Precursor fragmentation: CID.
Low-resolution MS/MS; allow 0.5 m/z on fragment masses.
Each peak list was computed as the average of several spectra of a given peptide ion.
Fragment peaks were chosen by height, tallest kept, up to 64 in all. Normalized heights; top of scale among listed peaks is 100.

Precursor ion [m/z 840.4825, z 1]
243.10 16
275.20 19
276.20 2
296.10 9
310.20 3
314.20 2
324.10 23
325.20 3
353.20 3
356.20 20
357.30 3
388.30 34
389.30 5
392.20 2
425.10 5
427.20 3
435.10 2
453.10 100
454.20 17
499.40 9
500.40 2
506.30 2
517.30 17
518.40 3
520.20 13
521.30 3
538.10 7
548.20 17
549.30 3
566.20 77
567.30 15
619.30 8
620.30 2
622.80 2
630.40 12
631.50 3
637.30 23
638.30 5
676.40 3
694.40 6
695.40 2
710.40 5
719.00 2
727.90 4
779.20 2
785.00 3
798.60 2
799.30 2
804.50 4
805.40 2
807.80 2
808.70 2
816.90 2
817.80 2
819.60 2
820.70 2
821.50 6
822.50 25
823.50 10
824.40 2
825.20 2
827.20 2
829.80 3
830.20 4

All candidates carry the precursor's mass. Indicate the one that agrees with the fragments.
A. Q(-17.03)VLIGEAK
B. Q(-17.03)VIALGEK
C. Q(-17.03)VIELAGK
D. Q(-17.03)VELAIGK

Option C: Q(-17.03)VIELAGK. Matched b and y ions by option: 4 for A, 5 for B, 9 for C and 5 for D.

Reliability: 99%
Ion assignments: 275.20 -> y3, 388.30 -> y4, 517.30 -> y5, 630.40 -> y6, 324.10 -> b3, 453.10 -> b4, 566.20 -> b5, 637.30 -> b6, 548.20 -> b5-H2O, 619.30 -> b6-H2O, 676.40 -> b7-H2O, 296.10 -> a3, 822.50 -> p-H2O, 389.30 -> y4 M+1, 454.20 -> b4 M+1, 518.40 -> y5 M+1, 549.30 -> b5-H2O M+1, 567.30 -> b5 M+1, 631.50 -> y6 M+1, 638.30 -> b6 M+1